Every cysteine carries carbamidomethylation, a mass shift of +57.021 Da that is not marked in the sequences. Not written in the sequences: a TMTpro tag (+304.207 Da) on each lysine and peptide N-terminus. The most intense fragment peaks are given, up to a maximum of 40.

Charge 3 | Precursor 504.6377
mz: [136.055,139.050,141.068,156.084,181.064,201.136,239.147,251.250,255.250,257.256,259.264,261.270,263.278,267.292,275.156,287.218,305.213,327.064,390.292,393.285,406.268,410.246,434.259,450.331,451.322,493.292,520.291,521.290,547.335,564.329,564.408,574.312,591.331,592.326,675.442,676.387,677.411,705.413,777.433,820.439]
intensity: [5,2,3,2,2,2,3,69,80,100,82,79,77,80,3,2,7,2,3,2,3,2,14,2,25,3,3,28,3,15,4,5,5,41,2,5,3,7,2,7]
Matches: {"ESALDQLK": "99%"}
Mods: only the fixed ones
Molecular formula: C54[13C]14H116N12[15N]4O21
Monoisotopic mass: 1510.8852 Da
Mass error: +4.0 ppm
Explained intensity: 20%
Bonds covered: 7 of 7
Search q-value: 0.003
Neutral mass: 1510.891 Da
Interpreted peaks: 305.213 [whole tag]; 406.268 [a1]; 434.259 [b1]; 451.322 [y1]; 493.292 [a2]; 521.290 [b2]; 564.329 [a3]; 564.408 [y2]; 574.312 [b3-H2O]; 592.326 [b3]; 675.442 [y3-NH3]; 705.413 [b4]; 820.439 [b5]

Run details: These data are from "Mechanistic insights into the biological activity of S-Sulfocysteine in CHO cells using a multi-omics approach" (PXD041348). The sample originates from Cricetulus griseus. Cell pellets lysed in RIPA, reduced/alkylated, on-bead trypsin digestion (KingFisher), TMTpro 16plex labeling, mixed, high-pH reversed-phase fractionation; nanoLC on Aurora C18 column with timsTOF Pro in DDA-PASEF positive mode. Sample details: run type: fraction series; strain: CHO-K1 GS; material: cells; extract: tryptic peptides, high pH reversed-phase fraction; fraction: fraction 2. Enzyme used for proteolysis: trypsin. Instrument for these spectra: timsTOF Pro.